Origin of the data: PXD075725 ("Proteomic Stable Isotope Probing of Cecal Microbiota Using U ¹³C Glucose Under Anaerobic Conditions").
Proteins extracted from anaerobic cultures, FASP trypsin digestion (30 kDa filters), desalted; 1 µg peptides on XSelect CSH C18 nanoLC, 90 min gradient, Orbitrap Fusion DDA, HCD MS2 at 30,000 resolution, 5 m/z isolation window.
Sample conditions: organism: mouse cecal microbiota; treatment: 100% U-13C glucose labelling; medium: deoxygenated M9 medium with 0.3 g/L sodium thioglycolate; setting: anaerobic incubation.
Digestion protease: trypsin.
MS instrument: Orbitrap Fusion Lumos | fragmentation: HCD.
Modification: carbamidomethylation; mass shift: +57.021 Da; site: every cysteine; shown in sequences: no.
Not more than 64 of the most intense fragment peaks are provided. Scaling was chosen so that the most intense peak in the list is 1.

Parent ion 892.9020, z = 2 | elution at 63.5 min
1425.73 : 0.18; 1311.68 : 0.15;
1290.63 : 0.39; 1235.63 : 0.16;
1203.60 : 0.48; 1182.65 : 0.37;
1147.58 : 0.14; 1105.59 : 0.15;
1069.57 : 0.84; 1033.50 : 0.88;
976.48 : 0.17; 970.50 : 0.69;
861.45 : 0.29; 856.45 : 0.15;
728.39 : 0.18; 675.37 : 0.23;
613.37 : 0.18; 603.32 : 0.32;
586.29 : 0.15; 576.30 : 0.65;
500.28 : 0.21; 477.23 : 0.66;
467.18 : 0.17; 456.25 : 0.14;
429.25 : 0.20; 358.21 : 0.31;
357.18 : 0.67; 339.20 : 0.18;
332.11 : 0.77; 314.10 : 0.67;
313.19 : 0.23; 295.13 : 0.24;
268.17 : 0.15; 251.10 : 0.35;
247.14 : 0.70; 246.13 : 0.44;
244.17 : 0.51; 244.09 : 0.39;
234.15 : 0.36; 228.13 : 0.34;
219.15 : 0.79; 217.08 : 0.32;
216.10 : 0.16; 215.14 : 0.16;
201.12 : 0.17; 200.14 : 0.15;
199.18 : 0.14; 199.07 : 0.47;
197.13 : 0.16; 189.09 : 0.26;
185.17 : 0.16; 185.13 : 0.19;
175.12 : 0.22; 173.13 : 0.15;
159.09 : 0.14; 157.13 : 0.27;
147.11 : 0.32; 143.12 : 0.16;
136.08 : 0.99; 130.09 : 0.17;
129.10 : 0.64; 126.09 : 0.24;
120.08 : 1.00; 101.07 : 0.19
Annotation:
  147.11 y1
  234.15 y2
  477.23 y4
  576.30 y5
  675.37 y6
  861.45 y7
  976.48 y8
  1033.50 y9
  1203.60 y11
  1290.63 y12
  217.08 b2
  332.11 b3
  129.10 y1-H2O
  130.09 y1-NH3
  199.07 b2-H2O
  314.10 b3-H2O
  189.09 a2
  228.13 internal GLG
  313.19 internal VVN
  467.18 internal TDYS
  136.08 imm Y
  159.09 imm W
Peptide: DTDYSGLGDWVVNESK (prob. 0.99)
Modified residues: none | Chemical formula: C77H113N19O30 | Bond coverage: 12 of 15 | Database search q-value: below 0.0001 | Order not fixed by the main ion series: D1-T2, G6-L7, N13-E14